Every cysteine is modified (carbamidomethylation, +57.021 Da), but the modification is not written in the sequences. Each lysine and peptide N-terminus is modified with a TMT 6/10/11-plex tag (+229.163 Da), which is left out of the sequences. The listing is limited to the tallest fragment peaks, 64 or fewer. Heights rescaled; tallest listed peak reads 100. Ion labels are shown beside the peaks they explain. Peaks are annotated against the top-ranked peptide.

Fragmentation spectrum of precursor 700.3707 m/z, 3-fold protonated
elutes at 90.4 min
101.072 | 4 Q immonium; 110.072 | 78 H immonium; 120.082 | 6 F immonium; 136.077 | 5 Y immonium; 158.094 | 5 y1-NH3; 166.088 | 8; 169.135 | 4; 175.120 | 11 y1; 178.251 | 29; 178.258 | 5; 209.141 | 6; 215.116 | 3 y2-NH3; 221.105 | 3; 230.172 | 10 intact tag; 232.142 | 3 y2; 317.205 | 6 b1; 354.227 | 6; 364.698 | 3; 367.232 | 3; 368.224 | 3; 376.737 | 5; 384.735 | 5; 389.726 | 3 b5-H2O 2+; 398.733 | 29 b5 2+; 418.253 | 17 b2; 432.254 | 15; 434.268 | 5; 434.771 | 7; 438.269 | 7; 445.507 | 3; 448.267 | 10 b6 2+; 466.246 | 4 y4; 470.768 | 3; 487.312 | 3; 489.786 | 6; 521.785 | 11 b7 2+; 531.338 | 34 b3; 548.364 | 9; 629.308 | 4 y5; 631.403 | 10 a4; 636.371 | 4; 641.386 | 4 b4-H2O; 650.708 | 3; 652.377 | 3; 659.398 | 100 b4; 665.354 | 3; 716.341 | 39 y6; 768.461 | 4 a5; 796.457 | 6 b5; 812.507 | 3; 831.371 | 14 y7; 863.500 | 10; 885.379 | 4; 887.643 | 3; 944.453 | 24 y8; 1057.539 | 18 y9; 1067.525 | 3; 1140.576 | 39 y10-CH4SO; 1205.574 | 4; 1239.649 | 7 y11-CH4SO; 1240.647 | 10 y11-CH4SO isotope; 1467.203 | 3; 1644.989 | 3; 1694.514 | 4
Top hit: STLQHVM[Oxidation]ILDSYSFGR
Est. probability: 99%
Next best: n/a
Modifications: oxidation on M7
Molecular formula: C90[13C]4H148N23[15N]O28S
Monoisotopic mass: 2098.0720 Da
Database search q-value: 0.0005
From protein: Polyamine aminopropyltransferase (speE, B8FZR1)
Protein positions: 41-56
Protein's organism: Desulfitobacterium hafniense
Observed mass: 2098.090 Da
Order not fixed by the main ion series: S13-F14

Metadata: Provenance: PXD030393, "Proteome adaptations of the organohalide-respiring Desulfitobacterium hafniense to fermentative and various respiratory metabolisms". The material is from Desulfitobacterium hafniense DCB-2. Digestion enzyme: trypsin. Which instrument and fragmentation? Orbitrap Fusion Lumos and HCD.